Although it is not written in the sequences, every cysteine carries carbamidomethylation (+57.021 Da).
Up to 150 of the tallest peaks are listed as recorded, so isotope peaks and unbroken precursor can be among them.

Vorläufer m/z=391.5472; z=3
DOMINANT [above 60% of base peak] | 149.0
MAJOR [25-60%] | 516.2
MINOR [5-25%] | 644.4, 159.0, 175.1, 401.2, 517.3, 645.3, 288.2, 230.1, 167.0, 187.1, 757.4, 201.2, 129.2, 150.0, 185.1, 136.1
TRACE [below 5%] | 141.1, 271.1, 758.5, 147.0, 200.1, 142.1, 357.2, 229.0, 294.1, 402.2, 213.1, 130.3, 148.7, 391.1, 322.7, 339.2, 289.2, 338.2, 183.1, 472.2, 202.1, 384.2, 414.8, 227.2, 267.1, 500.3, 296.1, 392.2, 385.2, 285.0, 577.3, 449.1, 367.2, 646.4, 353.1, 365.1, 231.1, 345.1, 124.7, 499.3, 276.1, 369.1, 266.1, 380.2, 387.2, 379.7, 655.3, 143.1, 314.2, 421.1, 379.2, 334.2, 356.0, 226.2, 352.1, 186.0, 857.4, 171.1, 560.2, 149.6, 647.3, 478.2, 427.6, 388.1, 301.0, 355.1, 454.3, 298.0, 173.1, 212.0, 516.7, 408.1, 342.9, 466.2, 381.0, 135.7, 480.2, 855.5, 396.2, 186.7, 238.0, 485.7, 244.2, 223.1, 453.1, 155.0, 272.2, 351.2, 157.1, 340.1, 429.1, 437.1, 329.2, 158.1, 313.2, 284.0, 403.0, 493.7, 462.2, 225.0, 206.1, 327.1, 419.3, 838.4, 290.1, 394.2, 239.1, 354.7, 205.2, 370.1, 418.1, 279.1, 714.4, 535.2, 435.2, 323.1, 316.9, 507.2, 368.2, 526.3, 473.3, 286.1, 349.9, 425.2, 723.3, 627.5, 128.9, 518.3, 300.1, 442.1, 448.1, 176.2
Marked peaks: 159.0 = a2, 175.1 = y1, 288.2 = y2, 322.7 = y5++, 379.2 = y6++, 401.2 = y3, 402.2 = y3 isotope, 516.2 = y4, 644.4 = y5, 645.3 = y5 isotope, 757.4 = y6
Putative peptide: DADNIKDILR
Confidence in the match: almost certain, 99%
Calculated mass: 1171.6197 Da
Mass error: +0.1 ppm
Bonds covered: 6 of 9
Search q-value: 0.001
Protein match: Methionine synthase (Tery_1073, Q116Y2)
Residues: 1124-1133
Measured neutral mass: 1171.620 Da
Residues the ladder does not order: D1-N4

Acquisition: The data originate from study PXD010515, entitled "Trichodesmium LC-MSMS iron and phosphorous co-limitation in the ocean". Biological source: Trichodesmium erythraeum IMS101. Sample conditions: strain: IMS101. Proteins were subjected to digestion with trypsin. Instrument for these spectra: Orbitrap Fusion. Fragments were measured at unit resolution, so match them within 0.5 m/z.